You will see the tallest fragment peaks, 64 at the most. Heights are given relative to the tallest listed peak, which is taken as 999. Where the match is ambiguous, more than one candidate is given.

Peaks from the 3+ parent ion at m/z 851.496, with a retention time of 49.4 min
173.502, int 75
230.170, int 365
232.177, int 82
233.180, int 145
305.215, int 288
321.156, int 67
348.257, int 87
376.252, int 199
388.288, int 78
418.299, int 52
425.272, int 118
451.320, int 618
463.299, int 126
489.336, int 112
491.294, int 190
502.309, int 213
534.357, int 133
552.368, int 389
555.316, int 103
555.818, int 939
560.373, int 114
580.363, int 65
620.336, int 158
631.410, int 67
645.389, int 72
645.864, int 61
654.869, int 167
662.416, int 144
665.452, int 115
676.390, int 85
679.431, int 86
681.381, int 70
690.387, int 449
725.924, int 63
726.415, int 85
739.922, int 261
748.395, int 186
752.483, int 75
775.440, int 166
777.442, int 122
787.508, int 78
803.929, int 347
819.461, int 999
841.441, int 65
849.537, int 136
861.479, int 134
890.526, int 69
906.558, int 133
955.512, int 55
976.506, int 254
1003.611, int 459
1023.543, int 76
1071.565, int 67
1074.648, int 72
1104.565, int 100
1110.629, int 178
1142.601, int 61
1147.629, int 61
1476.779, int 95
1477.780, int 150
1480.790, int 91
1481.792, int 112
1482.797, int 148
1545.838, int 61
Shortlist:
1. [TMTpro]-EK[TMTpro]EDPTAVAPGPSLTK[TMTpro] (confident, 99%)
Modifications: a TMTpro tag on the N-terminus, a TMTpro tag on K2 and a TMTpro tag on K16
Formula: C95[13C]21H193N21[15N]6O35
Calculated mass: 2551.4679 Da
Intensity explained: 46%
Bond coverage: 11 of 15
Taxon: Rattus norvegicus
Neutral mass: 2551.466 Da
Order not fixed by the main ion series: E1-D4, P5-T6
Peak identities:
451.320 → y1
552.368 → y2
665.452 → y3
752.483 → y4
849.537 → y5
425.272 → y5 2+
906.558 → y6
1003.611 → y7
502.309 → y7 2+
1074.648 → y8
1110.629 → b4
555.818 → b4 2+
654.869 → b6 2+
690.387 → b7 2+
739.922 → b8 2+
775.440 → b9 2+
534.357 → y2-H2O
645.864 → b6-H2O 2+
681.381 → b7-H2O 2+
305.215 → cleaved tag
Looks chimeric with: [TMTpro]-ALAAGGYDVEK[TMTpro], 2+, precursor 851.49. Ions: b2 489.336, b3 560.373, y2 580.363, b4 631.410, y3 679.431, b8 1023.543, y7 1071.565, y8 1142.601

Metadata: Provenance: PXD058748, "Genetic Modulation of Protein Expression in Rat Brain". The sample was taken from Rattus norvegicus. Recorded for this sample: material: whole brain. Proteolysis was carried out with trypsin. MS instrument: Orbitrap Fusion | fragmentation: HCD.